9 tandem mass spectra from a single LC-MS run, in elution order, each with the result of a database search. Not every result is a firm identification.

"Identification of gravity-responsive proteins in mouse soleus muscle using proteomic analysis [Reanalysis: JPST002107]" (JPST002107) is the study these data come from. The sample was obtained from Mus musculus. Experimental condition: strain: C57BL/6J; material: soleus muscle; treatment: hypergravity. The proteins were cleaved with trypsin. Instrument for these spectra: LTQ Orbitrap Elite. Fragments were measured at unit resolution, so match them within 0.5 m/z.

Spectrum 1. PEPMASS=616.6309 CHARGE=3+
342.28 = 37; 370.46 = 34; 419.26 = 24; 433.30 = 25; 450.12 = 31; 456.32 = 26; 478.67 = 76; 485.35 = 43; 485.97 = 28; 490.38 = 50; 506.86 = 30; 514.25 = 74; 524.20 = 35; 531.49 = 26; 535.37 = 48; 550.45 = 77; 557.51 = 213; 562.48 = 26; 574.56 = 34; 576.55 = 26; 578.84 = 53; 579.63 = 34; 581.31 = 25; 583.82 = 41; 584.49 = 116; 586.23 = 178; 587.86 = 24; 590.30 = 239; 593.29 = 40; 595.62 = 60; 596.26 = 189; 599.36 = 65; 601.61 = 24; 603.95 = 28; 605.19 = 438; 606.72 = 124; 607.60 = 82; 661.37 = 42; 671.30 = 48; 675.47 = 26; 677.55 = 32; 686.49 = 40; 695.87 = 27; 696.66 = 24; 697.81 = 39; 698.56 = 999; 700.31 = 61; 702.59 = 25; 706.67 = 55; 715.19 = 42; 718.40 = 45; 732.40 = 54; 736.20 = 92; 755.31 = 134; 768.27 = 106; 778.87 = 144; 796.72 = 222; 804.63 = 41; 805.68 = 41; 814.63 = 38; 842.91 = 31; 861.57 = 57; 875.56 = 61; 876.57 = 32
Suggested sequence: [+57.0215]-QKYEETHAELEASQK [25%]; else QK[+57.0215]YEETHAELEASQK [15%]; else QKYEETH[+57.0215]AELEASQK [10%]; else QKYEE[+57.0215]THAELEASQK [5%]
Measured neutral mass: 1846.871 Da
Peak labels for the leading candidate:
y4	433.30
y6	675.47
y8	875.56
y10++	557.51
y13++	768.27
y8 13C	876.57

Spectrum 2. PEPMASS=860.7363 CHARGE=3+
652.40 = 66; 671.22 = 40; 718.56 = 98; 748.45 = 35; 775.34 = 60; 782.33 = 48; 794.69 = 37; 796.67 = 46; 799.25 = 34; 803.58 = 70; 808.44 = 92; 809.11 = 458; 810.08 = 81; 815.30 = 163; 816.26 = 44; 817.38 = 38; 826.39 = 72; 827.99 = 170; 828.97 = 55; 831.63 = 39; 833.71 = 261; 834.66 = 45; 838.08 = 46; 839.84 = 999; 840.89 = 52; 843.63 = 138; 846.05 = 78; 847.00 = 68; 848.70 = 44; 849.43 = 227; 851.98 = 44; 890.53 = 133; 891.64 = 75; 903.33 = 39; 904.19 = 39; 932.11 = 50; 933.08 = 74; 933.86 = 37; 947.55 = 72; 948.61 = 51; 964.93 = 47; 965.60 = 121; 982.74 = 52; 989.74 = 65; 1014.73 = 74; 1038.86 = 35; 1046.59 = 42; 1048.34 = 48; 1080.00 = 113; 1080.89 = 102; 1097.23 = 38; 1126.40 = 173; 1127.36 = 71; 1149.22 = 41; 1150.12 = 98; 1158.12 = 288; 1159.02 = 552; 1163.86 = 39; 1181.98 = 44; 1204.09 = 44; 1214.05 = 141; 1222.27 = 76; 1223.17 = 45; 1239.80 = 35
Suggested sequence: HQGVMVGM[+15.9949]GQK[+57.0215]DSYVGDEAQSKR [20%]; else HQGVMVGM[+15.9949]GQKDSYVGDEAQSK[+57.0215]R [15%]; else HQGVMVGM[+15.9949]GQKD[+57.0215]SYVGDEAQSKR [15%]; else HQGVMVGM[+15.9949]GQKDSYVGDE[+57.0215]AQSKR [10%]
Measured neutral mass: 2579.187 Da
Peak labels for the leading candidate:
y6	718.56
y7	833.71
y8	890.53
y9	989.74
y11	1239.80
y19++	1080.00
y21++	1158.12
y22+++	815.30
b6	652.40
y8 13C	891.64

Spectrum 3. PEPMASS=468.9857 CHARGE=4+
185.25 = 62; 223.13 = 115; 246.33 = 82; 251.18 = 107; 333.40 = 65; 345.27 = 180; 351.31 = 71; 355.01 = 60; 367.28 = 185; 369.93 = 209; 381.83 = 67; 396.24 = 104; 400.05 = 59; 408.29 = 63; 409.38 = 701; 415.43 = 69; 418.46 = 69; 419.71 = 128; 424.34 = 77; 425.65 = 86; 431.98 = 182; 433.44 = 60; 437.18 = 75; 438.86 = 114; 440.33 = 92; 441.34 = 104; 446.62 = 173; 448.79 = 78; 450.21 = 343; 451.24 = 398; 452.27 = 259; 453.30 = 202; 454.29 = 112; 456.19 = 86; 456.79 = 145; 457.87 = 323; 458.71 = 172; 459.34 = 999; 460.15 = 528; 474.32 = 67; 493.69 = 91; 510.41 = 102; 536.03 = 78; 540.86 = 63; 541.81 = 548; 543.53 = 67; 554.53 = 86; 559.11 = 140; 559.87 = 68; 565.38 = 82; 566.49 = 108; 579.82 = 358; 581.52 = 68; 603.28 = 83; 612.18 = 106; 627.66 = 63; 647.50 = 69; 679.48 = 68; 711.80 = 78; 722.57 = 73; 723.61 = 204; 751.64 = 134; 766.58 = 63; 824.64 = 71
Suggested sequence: HIAEEADRK[+57.0215]YEEVAR [40%]; else HIAEEAD[+57.0215]RKYEEVAR [20%]
Measured neutral mass: 1871.914 Da
Peak labels for the leading candidate:
y2	246.33
y3	345.27
y4	474.32
y5	603.28
y9++	612.18
y10++	647.50
y11++	711.80
y13+++	541.81
b2	251.18
b4	451.24
b12+++	510.41
y4-H2O	456.19
a2	223.13
y8+++ or b9+++	369.93
y8++ or b9++	554.53

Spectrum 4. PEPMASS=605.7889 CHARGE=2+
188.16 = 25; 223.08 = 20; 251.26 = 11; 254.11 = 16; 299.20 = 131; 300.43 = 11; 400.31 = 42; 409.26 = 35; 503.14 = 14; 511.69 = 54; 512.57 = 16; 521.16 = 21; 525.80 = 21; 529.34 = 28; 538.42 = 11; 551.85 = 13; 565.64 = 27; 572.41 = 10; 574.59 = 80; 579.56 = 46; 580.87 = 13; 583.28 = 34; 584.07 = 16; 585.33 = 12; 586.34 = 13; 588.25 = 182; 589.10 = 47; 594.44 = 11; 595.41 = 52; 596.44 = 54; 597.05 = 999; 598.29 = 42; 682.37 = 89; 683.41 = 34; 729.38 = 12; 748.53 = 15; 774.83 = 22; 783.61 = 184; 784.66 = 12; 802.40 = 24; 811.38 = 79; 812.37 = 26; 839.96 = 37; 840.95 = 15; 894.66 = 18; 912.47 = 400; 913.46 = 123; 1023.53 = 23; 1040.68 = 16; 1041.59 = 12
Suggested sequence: [+57.0215]-LQTESGEFSR [85%]
Mods: carbamidomethylation on the N-terminus
Formula: C50H79N15O20
Monoisotopic mass: 1209.5626 Da
Bond coverage: 5 of 9
From protein: Myosin-2 (Myh2, G3UW82)
Species: Mus musculus
Measured neutral mass: 1209.563 Da
Peak labels:
y3	409.26
y5	595.41
y6	682.37
y7	811.38
y8	912.47
b2	299.20
b3	400.31
b4	529.34
b7	802.40
y9-NH3	1023.53
a5	588.25
precursor-H2O++	597.05
y6 13C	683.41
y7 13C	812.37
y8 13C	913.46

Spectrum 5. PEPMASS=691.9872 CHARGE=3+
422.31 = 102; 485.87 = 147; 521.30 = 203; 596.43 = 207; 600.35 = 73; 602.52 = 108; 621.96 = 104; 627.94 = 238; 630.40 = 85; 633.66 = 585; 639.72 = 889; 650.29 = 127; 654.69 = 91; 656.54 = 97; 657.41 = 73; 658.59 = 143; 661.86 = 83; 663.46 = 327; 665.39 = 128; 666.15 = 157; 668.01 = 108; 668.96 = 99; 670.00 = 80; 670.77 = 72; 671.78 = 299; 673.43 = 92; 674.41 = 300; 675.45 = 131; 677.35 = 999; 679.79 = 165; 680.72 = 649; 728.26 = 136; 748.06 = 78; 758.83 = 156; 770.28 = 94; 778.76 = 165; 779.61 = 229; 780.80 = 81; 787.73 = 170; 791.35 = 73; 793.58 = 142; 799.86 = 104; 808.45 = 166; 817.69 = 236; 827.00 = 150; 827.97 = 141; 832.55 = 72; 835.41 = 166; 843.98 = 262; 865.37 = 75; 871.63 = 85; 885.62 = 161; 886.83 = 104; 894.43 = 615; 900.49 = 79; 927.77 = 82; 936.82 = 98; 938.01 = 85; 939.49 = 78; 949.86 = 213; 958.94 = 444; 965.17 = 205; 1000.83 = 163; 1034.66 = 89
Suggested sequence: SAETEKEM[+57.0215]ATMKEEFQK [20%]; else SAETEK[+57.0215]EMATMKEEFQK [20%]; else SAE[+57.0215]TEKEMATMKEEFQK [15%]; else SAETEKE[+57.0215]MATMKEEFQK [10%]
Measured neutral mass: 2072.940 Da
Peak labels for the leading candidate:
y3	422.31
y6	808.45
y7	939.49
y10++	650.29
y15++	958.94
y15+++	639.72
b11++	633.66
b14++	827.00
b15++	900.49
y6-NH3	791.35

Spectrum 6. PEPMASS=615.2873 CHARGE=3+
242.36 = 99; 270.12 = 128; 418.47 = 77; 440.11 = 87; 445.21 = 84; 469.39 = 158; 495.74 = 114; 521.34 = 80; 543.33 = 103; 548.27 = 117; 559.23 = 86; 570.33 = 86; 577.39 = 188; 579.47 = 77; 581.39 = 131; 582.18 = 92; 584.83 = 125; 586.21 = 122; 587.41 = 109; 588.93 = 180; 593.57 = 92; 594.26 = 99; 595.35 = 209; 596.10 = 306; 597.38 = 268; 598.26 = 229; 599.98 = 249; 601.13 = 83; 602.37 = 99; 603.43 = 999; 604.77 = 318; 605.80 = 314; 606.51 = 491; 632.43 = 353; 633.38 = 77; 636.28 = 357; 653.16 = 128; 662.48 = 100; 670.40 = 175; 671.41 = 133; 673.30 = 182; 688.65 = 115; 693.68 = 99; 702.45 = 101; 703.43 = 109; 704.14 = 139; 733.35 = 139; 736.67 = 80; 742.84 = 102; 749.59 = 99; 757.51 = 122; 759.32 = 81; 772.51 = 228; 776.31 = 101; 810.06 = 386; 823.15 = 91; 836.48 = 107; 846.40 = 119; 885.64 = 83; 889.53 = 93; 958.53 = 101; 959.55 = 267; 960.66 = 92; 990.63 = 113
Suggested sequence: KGADIM[+57.0215]YTGTLDC[+57.0215]WR [25%]; else K[+57.0215]GADIMYTGTLDC[+57.0215]WR [25%]; else KGAD[+57.0215]IMYTGTLDC[+57.0215]WR [15%]; else [+57.0215]-KGADIMYTGTLDC[+57.0215]WR [5%]
Measured neutral mass: 1842.840 Da
Peak labels for the leading candidate:
y3	521.34
y4	636.28
y9++	586.21
b6	673.30
b7	836.48
b7++	418.47
b8++	469.39
b10++	548.27
b11++	604.77
b12++	662.48
b11-H2O++	596.10

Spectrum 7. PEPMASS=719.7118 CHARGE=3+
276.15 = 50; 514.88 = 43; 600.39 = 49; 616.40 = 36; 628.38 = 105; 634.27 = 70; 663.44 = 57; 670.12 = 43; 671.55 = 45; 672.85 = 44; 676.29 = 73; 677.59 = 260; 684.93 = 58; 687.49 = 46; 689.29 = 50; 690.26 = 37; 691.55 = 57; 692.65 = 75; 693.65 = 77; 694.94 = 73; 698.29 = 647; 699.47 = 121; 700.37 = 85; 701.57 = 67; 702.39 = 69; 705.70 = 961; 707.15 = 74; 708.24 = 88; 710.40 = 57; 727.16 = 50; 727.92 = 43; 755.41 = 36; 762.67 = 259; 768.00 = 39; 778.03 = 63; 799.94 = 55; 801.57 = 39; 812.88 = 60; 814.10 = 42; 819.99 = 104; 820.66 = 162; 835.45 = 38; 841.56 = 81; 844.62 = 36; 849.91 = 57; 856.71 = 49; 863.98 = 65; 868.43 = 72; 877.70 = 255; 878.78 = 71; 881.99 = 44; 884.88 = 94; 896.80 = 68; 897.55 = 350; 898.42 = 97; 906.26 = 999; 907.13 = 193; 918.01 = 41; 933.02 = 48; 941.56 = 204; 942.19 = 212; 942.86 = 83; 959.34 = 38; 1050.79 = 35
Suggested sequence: AGFAGDDAPR[+0.9840]AVFPSIVGRPR [85%]
Mods: citrullination on R10
Formula: C96H149N29O28
Monoisotopic mass: 2156.1127 Da
Bond coverage: 7 of 20
Measured neutral mass: 2156.114 Da
Peak labels:
y13++	727.16
y14++	762.67
y15++	819.99
y16++	877.70
y17++	906.26
y18++	941.56
y18+++	628.38
b3	276.15
b7	634.27
b10	959.34

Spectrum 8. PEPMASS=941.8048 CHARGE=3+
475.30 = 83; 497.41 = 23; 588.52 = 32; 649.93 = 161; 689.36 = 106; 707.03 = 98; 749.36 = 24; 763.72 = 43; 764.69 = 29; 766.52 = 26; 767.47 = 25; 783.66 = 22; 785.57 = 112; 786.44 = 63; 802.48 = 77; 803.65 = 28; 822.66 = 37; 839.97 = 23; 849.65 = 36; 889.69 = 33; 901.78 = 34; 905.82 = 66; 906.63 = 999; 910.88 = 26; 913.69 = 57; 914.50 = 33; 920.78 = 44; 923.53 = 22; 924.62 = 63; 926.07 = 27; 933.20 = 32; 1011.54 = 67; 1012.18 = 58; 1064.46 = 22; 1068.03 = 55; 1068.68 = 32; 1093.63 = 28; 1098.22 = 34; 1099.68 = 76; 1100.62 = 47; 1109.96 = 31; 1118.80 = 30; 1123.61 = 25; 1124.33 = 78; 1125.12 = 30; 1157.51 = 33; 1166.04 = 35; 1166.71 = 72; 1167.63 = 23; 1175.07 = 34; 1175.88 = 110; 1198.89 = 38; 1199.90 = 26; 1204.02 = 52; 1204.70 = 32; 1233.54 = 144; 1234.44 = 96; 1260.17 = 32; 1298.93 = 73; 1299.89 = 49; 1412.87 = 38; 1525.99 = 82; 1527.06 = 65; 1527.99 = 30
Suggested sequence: ATAASSSSLEKSYELPDGQVITIGNER [90%]
Mods: none
Formula: C119H195N33O46
Monoisotopic mass: 2822.3934 Da
Bond coverage: 7 of 26
Measured neutral mass: 2822.393 Da
Peak labels:
y4	475.30
y5	588.52
y6	689.36
y7	802.48
y8	901.78
y12	1298.93
y12++	649.93
b14	1412.87
b15	1525.99
b15++	763.72
b22++	1118.80
y7-NH3	785.57
y7-NH3 13C	786.44
y7 13C	803.65
y12 13C	1299.89
b15 13C	1527.06

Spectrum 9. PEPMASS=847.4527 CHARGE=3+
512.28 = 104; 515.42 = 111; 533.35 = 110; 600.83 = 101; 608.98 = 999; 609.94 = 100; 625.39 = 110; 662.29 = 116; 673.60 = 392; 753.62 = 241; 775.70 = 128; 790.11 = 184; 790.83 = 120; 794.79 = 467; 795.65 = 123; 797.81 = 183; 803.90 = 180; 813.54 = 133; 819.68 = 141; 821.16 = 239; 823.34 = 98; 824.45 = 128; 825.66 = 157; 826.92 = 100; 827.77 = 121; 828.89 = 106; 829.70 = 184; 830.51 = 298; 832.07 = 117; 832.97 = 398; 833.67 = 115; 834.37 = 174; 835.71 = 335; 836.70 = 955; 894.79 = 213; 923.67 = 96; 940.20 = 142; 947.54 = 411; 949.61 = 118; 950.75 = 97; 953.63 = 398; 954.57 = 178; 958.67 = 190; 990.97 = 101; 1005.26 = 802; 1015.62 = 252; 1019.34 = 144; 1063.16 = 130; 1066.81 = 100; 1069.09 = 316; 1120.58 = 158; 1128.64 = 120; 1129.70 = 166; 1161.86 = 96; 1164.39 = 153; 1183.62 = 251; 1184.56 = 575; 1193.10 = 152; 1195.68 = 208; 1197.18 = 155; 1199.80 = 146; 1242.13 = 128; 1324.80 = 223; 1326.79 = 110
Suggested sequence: [+57.0215]-RANLLQAEIEELRATLEQTER [60%]
Measured neutral mass: 2539.336 Da
Peak labels:
y4	533.35
y8	947.54
y10++	608.98
y11++	673.60
y13++	794.79
y15++	894.79
y16++	958.67
y19++	1128.64
y20++	1164.39
b5	625.39
b6	753.62
b8	953.63
b10	1195.68
b11	1324.80
b13++	797.81
b14++	832.97
b16++	940.20
b20++	1183.62
b8 13C	954.57